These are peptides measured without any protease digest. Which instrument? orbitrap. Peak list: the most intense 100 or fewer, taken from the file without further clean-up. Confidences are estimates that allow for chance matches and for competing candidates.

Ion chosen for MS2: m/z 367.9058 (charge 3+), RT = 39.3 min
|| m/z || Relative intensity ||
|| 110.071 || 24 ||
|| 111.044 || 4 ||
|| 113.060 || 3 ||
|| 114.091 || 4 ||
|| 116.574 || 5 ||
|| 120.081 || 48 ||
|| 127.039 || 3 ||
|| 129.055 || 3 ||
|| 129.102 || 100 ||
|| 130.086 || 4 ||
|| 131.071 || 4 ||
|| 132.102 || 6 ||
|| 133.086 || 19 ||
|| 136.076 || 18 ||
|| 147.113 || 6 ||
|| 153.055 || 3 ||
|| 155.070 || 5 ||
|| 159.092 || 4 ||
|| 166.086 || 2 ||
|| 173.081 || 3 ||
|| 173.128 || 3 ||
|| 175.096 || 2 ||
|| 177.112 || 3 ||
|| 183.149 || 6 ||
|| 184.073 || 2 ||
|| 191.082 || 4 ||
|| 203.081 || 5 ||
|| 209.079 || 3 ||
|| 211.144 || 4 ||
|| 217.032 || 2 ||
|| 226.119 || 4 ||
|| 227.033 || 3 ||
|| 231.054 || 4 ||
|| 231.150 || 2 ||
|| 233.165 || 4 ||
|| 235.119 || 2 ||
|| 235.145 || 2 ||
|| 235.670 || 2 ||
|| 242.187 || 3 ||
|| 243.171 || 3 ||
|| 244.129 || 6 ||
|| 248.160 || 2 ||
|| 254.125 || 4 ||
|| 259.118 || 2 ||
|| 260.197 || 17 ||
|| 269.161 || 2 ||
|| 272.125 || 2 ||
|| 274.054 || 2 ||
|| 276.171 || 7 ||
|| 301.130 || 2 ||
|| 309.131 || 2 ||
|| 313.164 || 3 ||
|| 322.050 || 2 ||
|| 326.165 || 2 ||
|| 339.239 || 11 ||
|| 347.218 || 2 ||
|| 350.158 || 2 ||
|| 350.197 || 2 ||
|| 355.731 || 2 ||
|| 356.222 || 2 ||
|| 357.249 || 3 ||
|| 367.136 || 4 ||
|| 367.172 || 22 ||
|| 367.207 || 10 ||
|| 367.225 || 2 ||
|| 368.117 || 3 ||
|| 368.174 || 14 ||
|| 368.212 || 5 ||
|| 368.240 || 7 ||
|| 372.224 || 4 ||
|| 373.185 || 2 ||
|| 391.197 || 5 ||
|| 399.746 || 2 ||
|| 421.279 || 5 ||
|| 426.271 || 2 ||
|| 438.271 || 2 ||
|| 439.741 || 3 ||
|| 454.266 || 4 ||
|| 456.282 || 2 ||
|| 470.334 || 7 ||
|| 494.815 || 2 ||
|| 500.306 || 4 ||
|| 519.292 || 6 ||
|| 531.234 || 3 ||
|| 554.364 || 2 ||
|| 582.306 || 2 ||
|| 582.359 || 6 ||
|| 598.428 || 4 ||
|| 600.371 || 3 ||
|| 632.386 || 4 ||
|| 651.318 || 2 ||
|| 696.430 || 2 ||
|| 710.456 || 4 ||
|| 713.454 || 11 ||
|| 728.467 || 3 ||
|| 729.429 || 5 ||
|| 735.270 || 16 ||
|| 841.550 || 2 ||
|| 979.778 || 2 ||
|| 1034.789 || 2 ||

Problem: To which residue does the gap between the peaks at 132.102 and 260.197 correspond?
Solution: That is a gap of 128.095, so it matches lysine (K) (residue mass 128.095).

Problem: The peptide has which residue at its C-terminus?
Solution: Leucine or isoleucine (L/I)

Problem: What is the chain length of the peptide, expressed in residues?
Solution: Residue count: 9.

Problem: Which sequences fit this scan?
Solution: IFKDKPIKL
P(correct): 0.95
Runners-up: none

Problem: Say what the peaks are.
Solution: 114.09 is y1-H2O, 120.08 is F immonium, 132.10 is y1, 233.17 is a2, 235.67 is y4 2+, 242.19 is y2-H2O, 243.17 is y2-NH3, 244.13 is b4-NH3 2+, 260.20 is y2, 339.24 is internal KPI, 372.22 is b3-NH3, 391.20 is internal FKD, 421.28 is y7 2+, 454.27 is internal DKPI, 470.33 is y4, 494.82 is y8 2+, 519.29 is internal FKDK, 598.43 is y5, 696.43 is y6-NH3, 713.45 is y6, 729.43 is b6, 841.55 is y7

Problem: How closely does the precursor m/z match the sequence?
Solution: The expected m/z is 367.9059, making the error -0.2 ppm.